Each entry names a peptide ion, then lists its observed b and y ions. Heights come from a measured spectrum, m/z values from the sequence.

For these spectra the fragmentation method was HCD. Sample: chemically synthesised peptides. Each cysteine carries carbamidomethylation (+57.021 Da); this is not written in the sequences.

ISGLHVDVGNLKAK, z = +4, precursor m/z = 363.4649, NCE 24
	147.1128 <1326> (y1)
	201.1234 <549> (b2)
	218.1499 <967> (y2)
	230.1681 <344> (y4++)
	254.6475 <205> (b5++)
	258.1448 <456> (b3)
	287.1896 <570> (y5++)
	315.7003 <1071> (y6++)
	346.2449 <1125> (y3)
	360.8769 <1602> (y10+++)
	365.2345 <2140> (y7++)
	398.5715 <511> (y11+++)
	417.5787 <1873> (y12+++)
	422.7480 <674> (y8++)
	446.5894 <10000> (y13+++)
	459.3289 <1292> (y4)
	472.2822 <686> (y9++)
	540.8116 <2316> (y10++)
	573.3719 <1114> (y5)
	617.3511 <312> (b12++)
	625.8644 <729> (y12++)
	630.3933 <2128> (y6)
	729.4617 <361> (y7)
	844.4887 <566> (y8)

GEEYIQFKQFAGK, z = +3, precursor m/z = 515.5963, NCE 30
	147.1128 <3464> (y1)
	187.0713 <6011> (b2)
	204.1343 <1569> (y2)
	275.1714 <845> (y3)
	316.1139 <718> (b3)
	413.2345 <1265> (y7++)
	422.2398 <770> (y4)
	477.2638 <1703> (y8++)
	498.2453 <934> (b8++)
	533.8058 <4729> (y9++)
	550.2984 <1737> (y5)
	615.3375 <5635> (y10++)
	678.3933 <1168> (y6)
	679.8588 <10000> (y11++)
	825.4617 <1426> (y7)
	953.5203 <1100> (y8)

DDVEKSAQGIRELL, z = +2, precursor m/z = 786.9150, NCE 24
	132.1019 <297> (y1)
	231.0612 <1396> (b2)
	245.1860 <359> (y2)
	330.1296 <3955> (b3)
	374.2286 <161> (y3)
	459.1722 <3430> (b4)
	530.3297 <2876> (y4)
	557.8326 <5005> (y10++)
	587.2672 <876> (b5)
	600.3044 <1637> (b11++)
	622.3539 <3794> (y11++)
	643.4138 <660> (y5)
	664.8257 <3652> (b12++)
	671.8881 <7827> (y12++)
	674.2991 <1658> (b6)
	700.4352 <3962> (y6)
	721.3677 <10000> (b13++)
	729.4016 <4497> (y13++)
	745.3363 <1005> (b7)
	828.4938 <2527> (y7)
	873.3948 <1087> (b8)
	899.5309 <3413> (y8)
	930.4163 <275> (b9)
	986.5629 <9141> (y9)
	1043.5004 <731> (b10)
	1114.6578 <2305> (y10)
	1199.6014 <213> (b11)
	1243.7004 <910> (y11)

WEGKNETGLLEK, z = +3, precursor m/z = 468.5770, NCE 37
	147.1128 <10000> (y1)
	276.1554 <7144> (y2)
	316.1292 <958> (b2)
	373.1506 <443> (b3)
	389.2395 <7158> (y3)
	501.2456 <287> (b4)
	502.3235 <1879> (y4)
	516.2902 <820> (y9++)
	544.8010 <751> (y10++)
	559.3450 <6309> (y5)
	660.3926 <5259> (y6)
	789.4352 <2556> (y7)
	902.4003 <291> (b8)
	903.4782 <4399> (y8)

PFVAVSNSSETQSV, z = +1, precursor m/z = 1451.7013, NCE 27
	344.1969 <3064> (b3)
	415.2340 <10000> (b4)
	514.3024 <7075> (b5)
	601.3344 <4404> (b6)
	715.3774 <2361> (b7)
	802.4094 <4463> (b8)
	938.4061 <6626> (y9)
	1018.4840 <4192> (b10)
	1119.5317 <4299> (b11)
	1247.5902 <5034> (b12)

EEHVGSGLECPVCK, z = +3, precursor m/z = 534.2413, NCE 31
	147.1128 <1605> (y1)
	252.1360 <2013> (y4++)
	307.1435 <4133> (y2)
	332.1513 <2023> (y5++)
	348.6510 <248> (b7++)
	396.1514 <1060> (b3)
	396.6726 <287> (y6++)
	405.1931 <305> (b8++)
	406.2119 <953> (y3)
	469.7143 <553> (b9++)
	495.2198 <1409> (b4)
	503.2646 <10000> (y4)
	552.2413 <320> (b5)
	639.2733 <677> (b6)
	663.2953 <4517> (y5)
	696.2947 <4028> (b7)
	792.3379 <2932> (y6)
	809.3788 <2747> (b8)
	938.4214 <1730> (b9)

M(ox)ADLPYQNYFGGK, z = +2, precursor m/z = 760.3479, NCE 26
	147.1128 <55> (y1)
	204.1343 <250> (y2)
	219.0798 <2986> (b2)
	261.1557 <741> (y3)
	334.1067 <5142> (b3)
	408.2242 <641> (y4)
	447.1908 <2169> (b4)
	537.2562 <857> (y9++)
	544.2436 <72> (b5)
	571.2875 <290> (y5)
	593.7982 <352> (y10++)
	685.3304 <588> (y6)
	813.3890 <617> (y7)
	835.3655 <62> (b7)
	976.4523 <659> (y8)
	1073.5051 <10000> (y9)
	1186.5891 <1138> (y10)
	1259.5402 <63> (b10)
	1301.6161 <960> (y11)
	1372.6532 <69> (y12)

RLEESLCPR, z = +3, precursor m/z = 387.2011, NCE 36
	136.5895 <603> (y2++)
	175.1190 <10000> (y1)
	216.6048 <240> (y3++)
	270.1924 <2820> (b2)
	272.1717 <7905> (y2)
	273.1469 <158> (y4++)
	399.2350 <4932> (b3)
	432.2024 <8364> (y3)
	528.2776 <4268> (b4)
	545.2864 <2712> (y4)
	632.3185 <1782> (y5)
	728.3937 <478> (b6)
	761.3610 <175> (y6)

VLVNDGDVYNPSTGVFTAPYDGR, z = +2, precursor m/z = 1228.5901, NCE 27
	175.1190 <347> (y1)
	213.1598 <947> (b2)
	232.1404 <1993> (y2)
	312.2282 <381> (b3)
	347.1674 <1317> (y3)
	426.2711 <304> (b4)
	541.2980 <435> (b5)
	607.2834 <9146> (y5)
	678.3206 <2625> (y6)
	713.3464 <1638> (b7)
	779.3682 <2203> (y7)
	812.4149 <1266> (b8)
	926.4366 <3467> (y8)
	958.4447 <462> (y18++)
	975.4782 <728> (b9)
	1025.5051 <440> (y9)
	1072.9796 <578> (y20++)
	1082.5265 <2053> (y10)
	1089.5211 <2063> (b10)
	1122.5138 <458> (y21++)
	1183.5742 <796> (y11)
	1270.6062 <605> (y12)
	1367.6591 <10000> (y13)
	1481.7019 <3579> (y14)
	1530.7434 <420> (b15)
	1644.7653 <2876> (y15)
	1677.8119 <316> (b16)
	1743.8336 <592> (y16)
	1915.8821 <468> (y18)